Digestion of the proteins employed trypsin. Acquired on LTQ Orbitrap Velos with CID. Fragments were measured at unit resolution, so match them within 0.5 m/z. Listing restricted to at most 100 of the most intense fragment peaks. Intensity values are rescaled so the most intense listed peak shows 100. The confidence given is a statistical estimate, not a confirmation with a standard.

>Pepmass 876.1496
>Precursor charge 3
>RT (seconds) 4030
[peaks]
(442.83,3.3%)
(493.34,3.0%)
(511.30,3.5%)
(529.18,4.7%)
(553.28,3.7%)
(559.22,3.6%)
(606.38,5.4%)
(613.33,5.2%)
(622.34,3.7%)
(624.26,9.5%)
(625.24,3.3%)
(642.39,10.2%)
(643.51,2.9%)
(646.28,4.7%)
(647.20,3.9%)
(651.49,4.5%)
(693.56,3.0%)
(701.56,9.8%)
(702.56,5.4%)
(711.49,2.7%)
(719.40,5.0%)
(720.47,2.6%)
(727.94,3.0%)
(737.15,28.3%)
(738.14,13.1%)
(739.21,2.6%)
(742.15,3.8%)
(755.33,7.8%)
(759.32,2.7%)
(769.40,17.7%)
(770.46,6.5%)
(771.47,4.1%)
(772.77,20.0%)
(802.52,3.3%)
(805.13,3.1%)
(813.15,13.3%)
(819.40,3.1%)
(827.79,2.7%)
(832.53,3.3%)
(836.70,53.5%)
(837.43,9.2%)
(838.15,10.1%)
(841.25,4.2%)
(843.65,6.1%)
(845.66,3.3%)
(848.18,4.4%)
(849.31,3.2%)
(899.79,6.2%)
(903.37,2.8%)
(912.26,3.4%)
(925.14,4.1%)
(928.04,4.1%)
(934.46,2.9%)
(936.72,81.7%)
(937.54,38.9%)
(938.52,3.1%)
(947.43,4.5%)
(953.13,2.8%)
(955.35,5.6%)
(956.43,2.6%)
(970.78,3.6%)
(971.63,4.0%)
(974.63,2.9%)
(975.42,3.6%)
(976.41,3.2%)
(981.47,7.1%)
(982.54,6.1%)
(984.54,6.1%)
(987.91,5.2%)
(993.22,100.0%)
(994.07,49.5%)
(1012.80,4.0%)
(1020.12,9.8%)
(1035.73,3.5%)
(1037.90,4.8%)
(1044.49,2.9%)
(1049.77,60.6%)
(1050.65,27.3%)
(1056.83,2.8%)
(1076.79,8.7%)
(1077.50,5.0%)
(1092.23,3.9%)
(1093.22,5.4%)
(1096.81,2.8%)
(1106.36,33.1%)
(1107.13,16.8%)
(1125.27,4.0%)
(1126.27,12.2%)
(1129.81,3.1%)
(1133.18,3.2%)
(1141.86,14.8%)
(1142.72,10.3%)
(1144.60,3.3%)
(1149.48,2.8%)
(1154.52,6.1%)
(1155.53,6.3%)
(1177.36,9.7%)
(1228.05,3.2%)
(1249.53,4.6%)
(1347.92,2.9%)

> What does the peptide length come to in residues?
25 residues.

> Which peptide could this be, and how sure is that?
  ATTAALLLEAQAATGFLVDPVRNQR | 0.99

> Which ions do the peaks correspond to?
  624.26 b7-18
  625.24 b7-18+i
  642.39 b7
  643.51 b7+i
  701.56 y12^2
  737.15 y13^2
  769.40 y6
  770.46 y6+i
  772.77 y14^2
  836.70 y15^2
  936.72 y17^2
  993.22 y18^2
  1049.77 y19^2
  1106.36 y20^2
  1141.86 y21^2
  1177.36 y22^2